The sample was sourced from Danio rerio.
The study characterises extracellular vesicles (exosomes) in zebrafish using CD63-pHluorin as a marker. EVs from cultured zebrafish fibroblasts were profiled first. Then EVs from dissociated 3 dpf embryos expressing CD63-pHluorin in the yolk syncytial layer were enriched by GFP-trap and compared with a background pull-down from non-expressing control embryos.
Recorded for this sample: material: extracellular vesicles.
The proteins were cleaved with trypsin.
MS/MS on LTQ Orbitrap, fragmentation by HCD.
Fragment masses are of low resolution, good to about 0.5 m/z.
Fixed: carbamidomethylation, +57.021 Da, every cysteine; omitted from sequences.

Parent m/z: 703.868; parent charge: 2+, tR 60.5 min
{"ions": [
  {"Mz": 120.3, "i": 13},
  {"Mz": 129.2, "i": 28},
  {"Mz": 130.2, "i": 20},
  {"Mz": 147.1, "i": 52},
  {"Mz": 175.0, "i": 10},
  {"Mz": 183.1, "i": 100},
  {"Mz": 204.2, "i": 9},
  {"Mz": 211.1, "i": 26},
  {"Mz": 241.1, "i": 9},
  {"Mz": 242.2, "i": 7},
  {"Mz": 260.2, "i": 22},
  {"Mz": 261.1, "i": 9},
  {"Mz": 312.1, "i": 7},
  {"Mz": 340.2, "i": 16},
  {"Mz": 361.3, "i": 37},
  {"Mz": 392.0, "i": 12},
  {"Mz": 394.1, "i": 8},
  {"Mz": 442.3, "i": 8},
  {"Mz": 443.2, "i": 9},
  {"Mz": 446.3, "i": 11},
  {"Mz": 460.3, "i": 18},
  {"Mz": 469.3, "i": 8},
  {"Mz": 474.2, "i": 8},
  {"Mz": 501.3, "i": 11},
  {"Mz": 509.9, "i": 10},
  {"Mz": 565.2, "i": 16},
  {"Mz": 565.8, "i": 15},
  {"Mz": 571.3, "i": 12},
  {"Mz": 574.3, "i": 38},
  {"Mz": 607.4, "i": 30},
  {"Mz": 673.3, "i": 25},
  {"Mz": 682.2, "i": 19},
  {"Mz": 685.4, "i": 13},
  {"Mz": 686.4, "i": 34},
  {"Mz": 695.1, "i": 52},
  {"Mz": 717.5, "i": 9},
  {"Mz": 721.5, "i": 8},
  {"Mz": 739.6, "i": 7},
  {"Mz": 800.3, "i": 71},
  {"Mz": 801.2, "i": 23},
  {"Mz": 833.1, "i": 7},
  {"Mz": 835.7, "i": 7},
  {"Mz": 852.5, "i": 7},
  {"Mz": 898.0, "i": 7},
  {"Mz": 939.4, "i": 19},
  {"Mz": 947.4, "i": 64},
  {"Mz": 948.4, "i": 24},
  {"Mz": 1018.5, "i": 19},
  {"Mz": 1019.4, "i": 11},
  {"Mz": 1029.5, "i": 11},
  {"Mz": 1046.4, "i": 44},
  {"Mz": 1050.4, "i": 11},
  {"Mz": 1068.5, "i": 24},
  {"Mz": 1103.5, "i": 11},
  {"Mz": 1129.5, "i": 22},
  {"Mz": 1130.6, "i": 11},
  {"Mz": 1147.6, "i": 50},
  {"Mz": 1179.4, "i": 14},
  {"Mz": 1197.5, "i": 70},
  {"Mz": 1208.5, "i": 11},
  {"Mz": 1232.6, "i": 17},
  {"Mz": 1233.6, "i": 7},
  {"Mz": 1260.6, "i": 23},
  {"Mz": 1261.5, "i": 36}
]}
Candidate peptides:
  (ac)-RTAAENDFVTLK | 0.40
Neutral mass: 1405.721 Da
Fragment assignments:
129.2,y1-H2O
147.1,y1
260.2,y2
361.3,y3
442.3,b4
443.2,y4-NH3
460.3,y4
474.2,b8²⁺ or y8-H2O²⁺
509.9,y9-H2O²⁺
571.3,b5
574.3,b10²⁺
607.4,y5
685.4,b6
695.1,precursor-H2O²⁺
800.3,b7
801.2,b7+i
947.4,b8
1018.5,y9-H2O or a9
1029.5,b9-NH3
1046.4,b9
1129.5,b10-H2O
1130.6,b10-H2O+i
1147.6,b10
1208.5,y11
1260.6,b11